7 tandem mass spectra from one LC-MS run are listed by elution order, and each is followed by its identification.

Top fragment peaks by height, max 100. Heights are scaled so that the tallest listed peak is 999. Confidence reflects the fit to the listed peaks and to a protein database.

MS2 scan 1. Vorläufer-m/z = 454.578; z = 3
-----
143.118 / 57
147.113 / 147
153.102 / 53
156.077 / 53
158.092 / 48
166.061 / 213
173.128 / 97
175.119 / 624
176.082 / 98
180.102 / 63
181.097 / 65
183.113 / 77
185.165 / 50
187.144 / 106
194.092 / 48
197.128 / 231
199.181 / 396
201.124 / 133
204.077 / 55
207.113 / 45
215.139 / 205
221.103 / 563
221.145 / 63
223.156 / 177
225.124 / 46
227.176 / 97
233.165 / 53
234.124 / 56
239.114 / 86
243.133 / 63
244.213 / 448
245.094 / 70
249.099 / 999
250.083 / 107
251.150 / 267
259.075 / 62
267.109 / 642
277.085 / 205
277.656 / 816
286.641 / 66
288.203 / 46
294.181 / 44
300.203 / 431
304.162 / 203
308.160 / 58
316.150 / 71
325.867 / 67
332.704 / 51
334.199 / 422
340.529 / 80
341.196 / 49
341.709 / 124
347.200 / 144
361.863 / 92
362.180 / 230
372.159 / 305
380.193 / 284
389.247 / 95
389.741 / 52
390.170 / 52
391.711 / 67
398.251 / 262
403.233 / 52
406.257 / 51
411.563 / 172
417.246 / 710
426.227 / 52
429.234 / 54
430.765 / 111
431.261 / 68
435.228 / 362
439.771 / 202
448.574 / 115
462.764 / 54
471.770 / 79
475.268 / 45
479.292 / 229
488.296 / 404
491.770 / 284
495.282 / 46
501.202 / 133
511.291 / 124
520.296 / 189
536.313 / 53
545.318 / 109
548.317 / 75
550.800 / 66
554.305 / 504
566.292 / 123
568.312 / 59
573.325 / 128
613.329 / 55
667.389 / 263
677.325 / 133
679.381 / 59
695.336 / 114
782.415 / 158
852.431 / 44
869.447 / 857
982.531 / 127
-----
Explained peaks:
158.092 → y1-NH3
173.128 → internal IS-CO
175.119 → y1
183.113 → internal IS-H2O
199.181 → internal II-CO
201.124 → internal IS
215.139 → internal LE-CO
223.156 → internal HI-CO
225.124 → internal LE-H2O
227.176 → internal II
239.114 → a2
243.133 → internal LE
249.099 → b2-H2O
251.150 → internal HI
267.109 → b2
277.656 → y4++
304.162 → y2
316.150 → internal ISD
334.199 → y5++
362.180 → b3-H2O
380.193 → b3
391.711 → y6++
411.563 → y10+++
417.246 → y3
426.227 → y7-H2O++
429.234 → internal IISD
435.228 → y7++
448.574 → p-H2O+++
475.268 → b4-H2O
491.770 → y8++
548.317 → y9++
554.305 → y4
667.389 → y5
677.325 → b6-H2O
695.336 → b6
782.415 → y6
869.447 → y7
982.531 → y8
Peptide: EHIISDLHLER (0.99)

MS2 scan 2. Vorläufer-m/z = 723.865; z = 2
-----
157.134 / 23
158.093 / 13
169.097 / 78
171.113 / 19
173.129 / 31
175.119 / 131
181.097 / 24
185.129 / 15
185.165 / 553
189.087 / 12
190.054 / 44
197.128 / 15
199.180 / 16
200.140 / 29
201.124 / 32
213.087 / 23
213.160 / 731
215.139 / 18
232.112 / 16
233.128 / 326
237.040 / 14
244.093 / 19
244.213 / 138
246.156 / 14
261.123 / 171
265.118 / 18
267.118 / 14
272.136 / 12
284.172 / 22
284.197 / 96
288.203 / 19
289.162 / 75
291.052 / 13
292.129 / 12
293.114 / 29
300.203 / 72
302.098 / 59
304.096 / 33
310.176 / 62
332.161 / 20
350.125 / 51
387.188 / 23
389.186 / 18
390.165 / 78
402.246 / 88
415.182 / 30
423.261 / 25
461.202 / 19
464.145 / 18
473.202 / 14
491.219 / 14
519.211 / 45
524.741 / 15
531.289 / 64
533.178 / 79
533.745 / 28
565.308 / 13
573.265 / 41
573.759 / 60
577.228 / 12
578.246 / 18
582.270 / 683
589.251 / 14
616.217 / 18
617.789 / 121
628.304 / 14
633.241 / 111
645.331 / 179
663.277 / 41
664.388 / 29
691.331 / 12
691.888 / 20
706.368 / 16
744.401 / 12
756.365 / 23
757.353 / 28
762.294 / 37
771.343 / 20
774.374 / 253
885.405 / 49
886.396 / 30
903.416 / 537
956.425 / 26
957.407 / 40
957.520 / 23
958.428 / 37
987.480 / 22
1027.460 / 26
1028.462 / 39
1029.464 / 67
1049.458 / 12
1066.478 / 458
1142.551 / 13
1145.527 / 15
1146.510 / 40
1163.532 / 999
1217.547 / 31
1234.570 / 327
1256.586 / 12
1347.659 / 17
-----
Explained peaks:
157.134 → internal LA-CO
158.093 → y1-NH3
169.097 → internal AP
175.119 → y1
185.129 → internal LA
185.165 → a2
213.160 → b2
233.128 → internal PY-CO
244.093 → internal EN
261.123 → internal PY
265.118 → internal YE-CO
272.136 → y2-NH3
284.197 → b3
289.162 → y2
293.114 → internal YE
332.161 → internal APY
390.165 → internal PYE
402.246 → y3
461.202 → internal APYE
519.211 → internal PYEE
524.741 → y8-H2O++
531.289 → y4
533.745 → y8++
573.265 → y9-H2O++
573.759 → y9-NH3++
582.270 → y9++
617.789 → y10++
628.304 → y5-NH3
645.331 → y5
756.365 → y6-H2O
757.353 → y6-NH3
762.294 → internal PYEENE
774.374 → y6
885.405 → y7-H2O
886.396 → y7-NH3
903.416 → y7
1028.462 → b9-NH3
1049.458 → y8-NH3
1066.478 → y8
1145.527 → y9-H2O
1146.510 → y9-NH3
1163.532 → y9
1217.547 → y10-NH3
1234.570 → y10
1347.659 → y11
Peptide: VLAPYEENEINR (0.99)

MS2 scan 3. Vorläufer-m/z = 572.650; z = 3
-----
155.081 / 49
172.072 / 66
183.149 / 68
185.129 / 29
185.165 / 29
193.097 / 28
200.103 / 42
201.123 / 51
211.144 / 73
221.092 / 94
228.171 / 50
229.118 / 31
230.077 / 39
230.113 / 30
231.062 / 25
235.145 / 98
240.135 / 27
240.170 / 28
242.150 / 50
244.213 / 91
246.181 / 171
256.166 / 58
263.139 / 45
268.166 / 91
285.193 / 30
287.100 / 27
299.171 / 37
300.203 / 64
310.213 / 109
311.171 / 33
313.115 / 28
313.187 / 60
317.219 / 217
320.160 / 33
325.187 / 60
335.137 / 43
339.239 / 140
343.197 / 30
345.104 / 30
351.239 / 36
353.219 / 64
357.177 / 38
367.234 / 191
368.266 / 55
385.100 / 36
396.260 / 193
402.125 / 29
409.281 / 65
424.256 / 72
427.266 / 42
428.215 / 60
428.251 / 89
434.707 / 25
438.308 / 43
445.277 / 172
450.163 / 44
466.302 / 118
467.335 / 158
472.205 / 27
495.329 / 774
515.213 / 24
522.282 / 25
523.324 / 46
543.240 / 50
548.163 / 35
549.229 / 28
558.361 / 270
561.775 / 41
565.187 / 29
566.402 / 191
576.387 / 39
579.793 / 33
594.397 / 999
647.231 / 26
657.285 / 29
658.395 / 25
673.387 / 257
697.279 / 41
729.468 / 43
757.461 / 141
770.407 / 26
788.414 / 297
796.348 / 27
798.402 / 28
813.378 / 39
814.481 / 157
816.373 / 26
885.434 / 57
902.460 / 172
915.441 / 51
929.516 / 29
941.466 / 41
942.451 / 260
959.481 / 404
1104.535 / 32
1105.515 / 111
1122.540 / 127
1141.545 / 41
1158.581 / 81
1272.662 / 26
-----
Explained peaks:
155.081 → internal GP
172.072 → internal GN
183.149 → internal PL-CO
193.097 → internal YG-CO
200.103 → internal QA
201.123 → internal DL-CO
211.144 → internal PL
221.092 → internal YG
228.171 → y2-H2O
229.118 → internal DL
230.077 → internal ND
231.062 → internal DD
235.145 → internal VY-CO
242.150 → internal LQ
246.181 → y2
263.139 → internal VY
268.166 → internal GPL
287.100 → internal GND
299.171 → internal QAV
310.213 → internal PLV
313.187 → internal LQA
317.219 → y3
320.160 → internal VYG
335.137 → internal YGN
345.104 → internal NDD
357.177 → internal DLQ
367.234 → internal GPLV
368.266 → a4
396.260 → b4
402.125 → internal GNDD
409.281 → internal PLVV
427.266 → y4-H2O
428.215 → internal DLQA
428.251 → y4-NH3
445.277 → y4
450.163 → internal YGND
467.335 → a5
472.205 → internal DDLQ
495.329 → b5
522.282 → b10++
558.361 → y5
561.775 → y10++
566.402 → a6
576.387 → b6-H2O
579.793 → b11++
594.397 → b6
673.387 → y6
729.468 → a7
757.461 → b7
770.407 → y7-H2O
788.414 → y7
814.481 → b8
885.434 → y8-NH3
902.460 → y8
941.466 → y9-H2O
942.451 → y9-NH3
959.481 → y9
1104.535 → y10-H2O
1105.515 → y10-NH3
1122.540 → y10
1141.545 → b11-NH3
1158.581 → b11
Peptide: KGPLVVYGNDDLQAVK (0.99)

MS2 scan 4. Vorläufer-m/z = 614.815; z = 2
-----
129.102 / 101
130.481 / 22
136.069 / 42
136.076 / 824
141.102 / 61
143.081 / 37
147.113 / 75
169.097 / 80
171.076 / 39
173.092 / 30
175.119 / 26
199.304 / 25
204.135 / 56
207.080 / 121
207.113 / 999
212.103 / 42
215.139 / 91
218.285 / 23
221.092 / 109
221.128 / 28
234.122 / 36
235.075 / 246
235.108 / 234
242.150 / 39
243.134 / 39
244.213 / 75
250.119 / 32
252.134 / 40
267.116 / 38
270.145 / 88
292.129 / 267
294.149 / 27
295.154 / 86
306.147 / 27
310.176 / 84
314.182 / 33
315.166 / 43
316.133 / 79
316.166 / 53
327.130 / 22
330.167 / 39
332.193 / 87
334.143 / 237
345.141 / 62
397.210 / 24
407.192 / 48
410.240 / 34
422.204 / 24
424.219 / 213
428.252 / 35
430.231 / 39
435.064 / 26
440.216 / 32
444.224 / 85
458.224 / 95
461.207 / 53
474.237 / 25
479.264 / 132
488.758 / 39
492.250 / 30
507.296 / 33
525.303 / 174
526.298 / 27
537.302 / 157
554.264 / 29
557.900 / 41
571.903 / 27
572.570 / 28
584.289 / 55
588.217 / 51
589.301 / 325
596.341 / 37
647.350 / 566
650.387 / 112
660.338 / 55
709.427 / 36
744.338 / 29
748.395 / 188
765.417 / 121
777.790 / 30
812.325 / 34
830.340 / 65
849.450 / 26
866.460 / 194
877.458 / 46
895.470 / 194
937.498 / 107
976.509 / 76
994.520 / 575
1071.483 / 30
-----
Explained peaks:
129.102 → y1-H2O
136.076 → immonium Y
147.113 → y1
173.092 → internal AT
207.113 → a2
221.092 → internal YG
235.108 → b2
292.129 → b3
310.176 → y2
330.167 → internal TDI
345.141 → internal GATD
407.192 → y3-NH3
424.219 → y3
488.758 → y9-H2O++
537.302 → y4
650.387 → y5
748.395 → y6-NH3
765.417 → y6
866.460 → y7
937.498 → y8
976.509 → y9-H2O
994.520 → y9
Peptide: AYGATDIINYK (0.99)

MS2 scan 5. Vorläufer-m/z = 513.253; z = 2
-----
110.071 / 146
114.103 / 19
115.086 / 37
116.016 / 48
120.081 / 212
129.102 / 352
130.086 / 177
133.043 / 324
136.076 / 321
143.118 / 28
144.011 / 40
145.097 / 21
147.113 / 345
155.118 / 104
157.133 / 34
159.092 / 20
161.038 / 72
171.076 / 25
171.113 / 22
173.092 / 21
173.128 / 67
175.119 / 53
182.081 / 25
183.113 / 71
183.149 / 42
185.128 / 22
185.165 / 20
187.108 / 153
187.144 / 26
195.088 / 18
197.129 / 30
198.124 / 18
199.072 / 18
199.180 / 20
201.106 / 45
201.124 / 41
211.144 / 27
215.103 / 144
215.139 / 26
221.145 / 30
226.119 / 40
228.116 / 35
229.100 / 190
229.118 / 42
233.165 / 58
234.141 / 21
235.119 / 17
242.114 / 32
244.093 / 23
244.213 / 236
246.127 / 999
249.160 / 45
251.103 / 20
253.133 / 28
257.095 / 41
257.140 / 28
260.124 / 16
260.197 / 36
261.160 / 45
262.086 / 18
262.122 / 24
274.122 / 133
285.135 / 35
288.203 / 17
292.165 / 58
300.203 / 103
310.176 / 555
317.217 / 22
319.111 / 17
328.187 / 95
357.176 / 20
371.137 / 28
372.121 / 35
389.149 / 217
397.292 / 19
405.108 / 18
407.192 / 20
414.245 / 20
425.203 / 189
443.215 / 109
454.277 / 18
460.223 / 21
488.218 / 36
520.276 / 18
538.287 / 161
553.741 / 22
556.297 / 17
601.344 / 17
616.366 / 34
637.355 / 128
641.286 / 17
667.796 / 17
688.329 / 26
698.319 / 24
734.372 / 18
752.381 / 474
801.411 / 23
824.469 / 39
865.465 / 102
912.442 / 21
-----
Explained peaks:
129.102 → y1-H2O
130.086 → y1-NH3
133.043 → a1
136.076 → immonium Y
147.113 → y1
187.108 → internal DV-CO
201.124 → internal LD-CO
215.103 → internal DV
229.118 → internal LD
246.127 → a2
274.122 → b2
292.165 → y2-H2O
310.176 → y2
328.187 → internal LDV
371.137 → b3-H2O
389.149 → b3
407.192 → y3-H2O
425.203 → y3
443.215 → internal DVLD
460.223 → a4
488.218 → b4
520.276 → y4-H2O
538.287 → y4
637.355 → y5
698.319 → b6-H2O
734.372 → y6-H2O
752.381 → y6
865.465 → y7
Peptide: C[Carbamidomethyl]LDVLDYK (0.99)

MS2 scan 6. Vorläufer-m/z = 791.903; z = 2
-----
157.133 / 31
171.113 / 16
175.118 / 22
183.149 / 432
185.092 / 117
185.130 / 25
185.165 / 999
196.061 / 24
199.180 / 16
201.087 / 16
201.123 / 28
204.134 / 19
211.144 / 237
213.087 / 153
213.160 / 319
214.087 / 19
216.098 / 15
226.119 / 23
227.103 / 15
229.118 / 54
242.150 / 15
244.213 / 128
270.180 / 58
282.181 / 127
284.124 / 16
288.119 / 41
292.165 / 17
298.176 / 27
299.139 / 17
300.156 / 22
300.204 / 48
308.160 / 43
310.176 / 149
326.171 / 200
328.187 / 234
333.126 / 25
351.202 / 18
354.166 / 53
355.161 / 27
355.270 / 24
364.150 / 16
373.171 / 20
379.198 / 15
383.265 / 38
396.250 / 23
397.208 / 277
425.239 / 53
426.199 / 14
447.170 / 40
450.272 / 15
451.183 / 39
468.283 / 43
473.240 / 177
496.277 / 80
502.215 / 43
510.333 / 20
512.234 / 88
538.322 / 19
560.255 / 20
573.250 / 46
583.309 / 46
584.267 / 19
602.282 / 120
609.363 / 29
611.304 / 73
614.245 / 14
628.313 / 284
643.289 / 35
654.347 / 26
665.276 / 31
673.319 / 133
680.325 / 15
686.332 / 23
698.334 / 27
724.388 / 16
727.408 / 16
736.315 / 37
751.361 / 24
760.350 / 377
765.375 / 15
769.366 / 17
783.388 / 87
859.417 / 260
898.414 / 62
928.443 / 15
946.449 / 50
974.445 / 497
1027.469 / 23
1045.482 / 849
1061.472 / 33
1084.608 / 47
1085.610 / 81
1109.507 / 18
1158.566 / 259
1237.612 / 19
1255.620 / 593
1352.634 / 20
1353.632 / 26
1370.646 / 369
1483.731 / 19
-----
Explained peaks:
157.133 → internal LA-CO
183.149 → internal PL-CO
185.092 → internal DP-CO
185.130 → internal LA
185.165 → a2
201.087 → internal AE
201.123 → internal ID-CO
211.144 → internal PL
213.087 → internal DP
213.160 → b2
229.118 → internal ID
282.181 → internal PLA
288.119 → internal SAE
292.165 → y2-H2O
300.156 → internal LAD
310.176 → y2
326.171 → internal IDP
328.187 → b3
364.150 → internal AEY
373.171 → internal ADVS
397.208 → internal DPLA
425.239 → b4
451.183 → internal SAEY
473.240 → y3
496.277 → internal PLADV
538.322 → b5
583.309 → internal PLADVS
584.267 → y4-H2O
602.282 → y4
609.363 → b6
628.313 → y11++
673.319 → y5
724.388 → b7
760.350 → y6
783.388 → p-NH3++
859.417 → y7
974.445 → y8
1027.469 → y9-H2O
1045.482 → y9
1158.566 → y10
1237.612 → y11-H2O
1255.620 → y11
1352.634 → y12-H2O
1353.632 → y12-NH3
1370.646 → y12
1483.731 → y13
Peptide: VIDPLADVSAEYYK (0.99)

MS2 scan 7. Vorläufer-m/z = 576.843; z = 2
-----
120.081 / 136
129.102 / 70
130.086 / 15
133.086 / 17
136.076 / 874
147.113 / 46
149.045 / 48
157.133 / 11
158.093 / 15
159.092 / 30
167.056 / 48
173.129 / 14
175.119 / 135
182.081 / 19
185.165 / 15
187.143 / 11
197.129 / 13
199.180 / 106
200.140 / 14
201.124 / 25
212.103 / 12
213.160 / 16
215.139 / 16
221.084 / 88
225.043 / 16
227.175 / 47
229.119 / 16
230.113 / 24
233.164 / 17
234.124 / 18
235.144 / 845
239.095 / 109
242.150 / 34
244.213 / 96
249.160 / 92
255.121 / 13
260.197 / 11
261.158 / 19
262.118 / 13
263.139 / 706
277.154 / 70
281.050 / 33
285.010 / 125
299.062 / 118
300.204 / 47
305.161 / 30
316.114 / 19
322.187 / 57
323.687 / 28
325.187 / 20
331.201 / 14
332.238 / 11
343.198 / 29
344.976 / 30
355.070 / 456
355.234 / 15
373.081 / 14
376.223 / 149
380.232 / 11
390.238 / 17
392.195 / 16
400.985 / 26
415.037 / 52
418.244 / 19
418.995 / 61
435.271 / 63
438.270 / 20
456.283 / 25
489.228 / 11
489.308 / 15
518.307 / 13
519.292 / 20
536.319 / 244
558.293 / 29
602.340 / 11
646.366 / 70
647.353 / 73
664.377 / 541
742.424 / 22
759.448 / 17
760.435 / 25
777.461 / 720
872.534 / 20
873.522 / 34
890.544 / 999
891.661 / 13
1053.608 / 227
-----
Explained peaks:
120.081 → immonium F
136.076 → immonium Y
158.093 → y1-NH3
175.119 → y1
187.143 → internal TL-CO
197.129 → internal TL-H2O
199.180 → internal LL-CO
212.103 → internal QT-H2O
215.139 → internal TL
227.175 → internal LL
230.113 → internal QT
233.164 → internal LF-CO
235.144 → a2
242.150 → internal LQ
249.160 → internal YL-CO
261.158 → internal LF
263.139 → b2
277.154 → internal YL
305.161 → y2-NH3
322.187 → y2
323.687 → y5-H2O++
325.187 → internal LQT-H2O
343.198 → internal LQT
355.234 → internal LLQ
376.223 → b3
380.232 → y6-H2O++
390.238 → internal YLL
418.244 → y3-NH3
435.271 → y3
456.283 → internal LLQT
489.308 → b4
518.307 → y4-H2O
519.292 → y4-NH3
536.319 → y4
646.366 → y5-H2O
647.353 → y5-NH3
664.377 → y5
759.448 → y6-H2O
760.435 → y6-NH3
777.461 → y6
872.534 → y7-H2O
873.522 → y7-NH3
890.544 → y7
1053.608 → y8
Peptide: VYLLQTLFR (0.99)

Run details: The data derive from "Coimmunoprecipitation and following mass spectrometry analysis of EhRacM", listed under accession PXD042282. Organism(s): Entamoeba histolytica HM-1:IMSS. Conditions of this sample: strain: HM-1:IMSS; material: trophozoites; genotype: empty vector (pEhEx-HA mock); treatment: DSP crosslinking; medium: BIS medium; extract: anti-HA co-immunoprecipitation eluate. Protease: trypsin. Spectrometer: Orbitrap Fusion Lumos.